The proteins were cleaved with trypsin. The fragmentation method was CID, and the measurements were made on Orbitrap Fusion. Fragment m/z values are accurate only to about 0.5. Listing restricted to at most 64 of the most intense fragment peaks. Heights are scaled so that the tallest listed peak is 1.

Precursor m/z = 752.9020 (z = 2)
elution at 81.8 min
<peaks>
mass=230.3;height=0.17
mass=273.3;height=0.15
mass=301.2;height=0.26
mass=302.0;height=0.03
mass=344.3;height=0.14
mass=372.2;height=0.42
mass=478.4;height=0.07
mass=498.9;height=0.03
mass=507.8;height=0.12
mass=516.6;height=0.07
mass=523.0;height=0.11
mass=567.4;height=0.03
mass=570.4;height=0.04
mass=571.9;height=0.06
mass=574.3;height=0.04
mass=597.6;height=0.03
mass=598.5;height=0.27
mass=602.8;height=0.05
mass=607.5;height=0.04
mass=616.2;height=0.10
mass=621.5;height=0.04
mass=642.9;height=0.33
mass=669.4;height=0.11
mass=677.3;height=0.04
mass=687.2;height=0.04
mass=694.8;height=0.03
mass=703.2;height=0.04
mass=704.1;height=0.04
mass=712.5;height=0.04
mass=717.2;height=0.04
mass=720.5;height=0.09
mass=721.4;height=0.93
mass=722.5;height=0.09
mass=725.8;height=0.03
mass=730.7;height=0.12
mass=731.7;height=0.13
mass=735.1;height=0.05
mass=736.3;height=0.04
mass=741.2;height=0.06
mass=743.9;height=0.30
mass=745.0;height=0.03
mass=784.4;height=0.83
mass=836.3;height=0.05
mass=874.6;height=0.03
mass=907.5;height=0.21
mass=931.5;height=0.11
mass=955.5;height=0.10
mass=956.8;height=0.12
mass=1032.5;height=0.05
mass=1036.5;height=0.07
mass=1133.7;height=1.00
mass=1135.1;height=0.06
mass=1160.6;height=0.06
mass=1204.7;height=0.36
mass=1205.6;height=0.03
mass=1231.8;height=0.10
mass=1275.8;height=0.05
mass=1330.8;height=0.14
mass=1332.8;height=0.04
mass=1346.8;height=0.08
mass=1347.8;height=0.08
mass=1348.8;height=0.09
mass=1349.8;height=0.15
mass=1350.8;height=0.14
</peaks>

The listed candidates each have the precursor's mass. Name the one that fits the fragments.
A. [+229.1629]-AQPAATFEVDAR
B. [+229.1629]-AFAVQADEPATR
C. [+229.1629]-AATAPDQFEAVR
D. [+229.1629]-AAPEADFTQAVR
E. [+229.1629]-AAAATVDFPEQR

D; [+229.1629]-AAPEADFTQAVR. Ion matches (b and y): 6 for A, 5 for B, 12 for C, 19 for D and 7 for E.

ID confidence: 99%
Assigned peaks: [(273.3, "a1"), (301.2, "b1"), (344.3, "a2"), (372.2, "b2"), (567.4, "y10++"), (570.4, "a4"), (574.3, "y5"), (598.5, "b4"), (602.8, "y11++"), (669.4, "b5"), (721.4, "y6"), (722.5, "y6 isotope"), (743.9, "precursor-H2O++"), (784.4, "b6"), (836.3, "y7"), (907.5, "y8"), (931.5, "b7"), (1032.5, "b8"), (1036.5, "y9"), (1133.7, "y10"), (1160.6, "b9"), (1204.7, "y11"), (1205.6, "y11 isotope"), (1231.8, "b10"), (1330.8, "b11")]